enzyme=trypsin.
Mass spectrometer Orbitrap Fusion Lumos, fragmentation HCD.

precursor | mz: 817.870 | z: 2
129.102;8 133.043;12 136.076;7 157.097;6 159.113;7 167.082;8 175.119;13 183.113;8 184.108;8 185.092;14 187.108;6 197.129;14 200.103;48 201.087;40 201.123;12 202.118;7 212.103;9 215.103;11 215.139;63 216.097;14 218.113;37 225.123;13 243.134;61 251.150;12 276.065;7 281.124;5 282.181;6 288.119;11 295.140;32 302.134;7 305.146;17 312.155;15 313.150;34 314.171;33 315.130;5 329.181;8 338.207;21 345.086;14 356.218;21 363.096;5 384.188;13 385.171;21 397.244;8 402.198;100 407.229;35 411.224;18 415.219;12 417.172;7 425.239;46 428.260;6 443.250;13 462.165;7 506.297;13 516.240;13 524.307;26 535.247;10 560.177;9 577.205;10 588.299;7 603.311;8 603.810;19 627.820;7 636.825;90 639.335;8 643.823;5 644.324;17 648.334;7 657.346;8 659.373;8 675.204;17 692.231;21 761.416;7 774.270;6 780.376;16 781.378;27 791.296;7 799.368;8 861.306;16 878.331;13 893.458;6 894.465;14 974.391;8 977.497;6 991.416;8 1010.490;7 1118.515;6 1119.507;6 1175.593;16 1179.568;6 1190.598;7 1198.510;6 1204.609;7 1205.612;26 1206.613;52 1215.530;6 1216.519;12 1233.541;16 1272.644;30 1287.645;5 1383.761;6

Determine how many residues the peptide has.
Residue count: 15.

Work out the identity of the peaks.
133.04 (Imm-C(cam)) | 200.10 (y2-H2O) | 201.09 (y2-NH3) | 215.14 (a2) | 218.11 (y2) | 225.12 (b2-H2O) | 243.13 (b2) | 288.12 (y3-NH3) | 295.14 (PSQ-H2O internal) | 302.13 (SVD internal) | 305.15 (y3) | 313.15 (PSQ internal) | 338.21 (b3-H2O) | 345.09 (DC[Carbamidomethyl]S-H2O internal) | 356.22 (b3) | 363.10 (DC[Carbamidomethyl]S internal) | 384.19 (y4-H2O) | 385.17 (y4-NH3) | 402.20 (y4) | 415.22 (LSVD internal) | 417.17 (STNN internal) | 425.24 (b4-H2O) | 443.25 (b4) | 462.17 (SVDC[Carbamidomethyl] internal) | 516.24 (y5) | 524.31 (b5-H2O) | 639.34 (b6-H2O) | 657.35 (b6) | 799.37 (b7-H2O) | 1119.51 (b10) | 1215.53 (b11-H2O) | 1216.52 (b11-NH3) | 1233.54 (b11)

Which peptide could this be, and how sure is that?
EILSVDC[Carbamidomethyl]STNNPSQA
Confidence: 0.99

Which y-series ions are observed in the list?
y2, y3, y4 and y5.

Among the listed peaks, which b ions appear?
b2, b3, b4, b6, b10 and b11.

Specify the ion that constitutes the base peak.
m/z 402.198, ion y4, the last 4 residues (PSQA), charge 1+.